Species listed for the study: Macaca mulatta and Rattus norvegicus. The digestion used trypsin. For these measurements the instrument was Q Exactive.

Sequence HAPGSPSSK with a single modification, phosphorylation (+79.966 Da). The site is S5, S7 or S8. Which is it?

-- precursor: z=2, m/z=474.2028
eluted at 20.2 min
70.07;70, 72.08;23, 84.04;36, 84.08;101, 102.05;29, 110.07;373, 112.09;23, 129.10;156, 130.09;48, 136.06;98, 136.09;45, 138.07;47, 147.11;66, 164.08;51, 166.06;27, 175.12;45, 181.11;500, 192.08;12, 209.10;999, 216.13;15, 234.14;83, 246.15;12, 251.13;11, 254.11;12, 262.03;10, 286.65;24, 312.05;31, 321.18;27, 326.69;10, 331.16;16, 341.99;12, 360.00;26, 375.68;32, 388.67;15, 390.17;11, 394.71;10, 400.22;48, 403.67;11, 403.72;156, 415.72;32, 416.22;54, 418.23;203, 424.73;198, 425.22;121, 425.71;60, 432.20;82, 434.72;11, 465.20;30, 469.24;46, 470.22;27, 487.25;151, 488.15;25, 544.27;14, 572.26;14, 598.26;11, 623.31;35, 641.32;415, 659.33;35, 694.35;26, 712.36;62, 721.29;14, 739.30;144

The residue carrying it is S5: HAPGS(ph)PSSK. Ion(s) y3 at 321.18 and y4 at 418.23: match for S5, no match for S7. Checked against y2 at 234.14, y3 at 321.18 and y4 at 418.23: S5 fits, no fit for S8.

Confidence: 0.99
Labelled peaks: 209.10 b2 | 181.11 a2 | 641.32 y7-H3PO4 | 110.07 imm(H) | 418.23 y4 | 129.10 y1-H2O | 487.25 y5-H3PO4 | 739.30 y7 | 84.08 imm(K-NH3) | 234.14 y2 | 432.20 b5-H3PO4 | 70.07 imm(P) | 147.11 y1 | 712.36 y8-H3PO4 | 130.09 y1-NH3 | 400.22 y4-H2O | 321.18 y3 | 216.13 y2-H2O | 544.27 y6-H3PO4 | 721.29 y7-H2O